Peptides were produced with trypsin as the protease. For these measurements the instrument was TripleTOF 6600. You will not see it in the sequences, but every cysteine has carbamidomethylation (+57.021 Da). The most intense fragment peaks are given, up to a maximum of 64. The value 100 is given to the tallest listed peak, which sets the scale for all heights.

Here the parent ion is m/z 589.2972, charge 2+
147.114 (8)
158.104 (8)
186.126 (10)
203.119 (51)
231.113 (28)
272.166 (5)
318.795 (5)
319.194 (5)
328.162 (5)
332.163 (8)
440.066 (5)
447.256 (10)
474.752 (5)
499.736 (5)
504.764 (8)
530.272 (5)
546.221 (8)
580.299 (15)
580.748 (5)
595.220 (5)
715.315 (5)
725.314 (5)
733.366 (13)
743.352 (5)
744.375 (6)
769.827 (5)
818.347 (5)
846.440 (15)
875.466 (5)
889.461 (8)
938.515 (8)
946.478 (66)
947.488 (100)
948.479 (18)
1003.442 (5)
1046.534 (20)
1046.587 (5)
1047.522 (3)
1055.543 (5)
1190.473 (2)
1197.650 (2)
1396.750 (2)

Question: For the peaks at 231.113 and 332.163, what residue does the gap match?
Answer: The gap is 101.050, which matches threonine (T), residue mass 101.048.

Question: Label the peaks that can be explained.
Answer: 147.11 y1 +K; 319.19 y3 +TA; 447.26 y4 +Q; 846.44 y8; 947.49 y9 +T; 1046.53 y10 +V; 231.11 b2 +MV; 332.16 b3 +T; 272.17 y5-NH3(2+); 203.12 a2; 580.30 parent-H2O(2+)

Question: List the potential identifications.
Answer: {"MVTGDNLQTAK": 0.99}

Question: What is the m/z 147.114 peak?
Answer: Ion y1 is the peak at m/z 147.114: the last residue (K), charge 1+.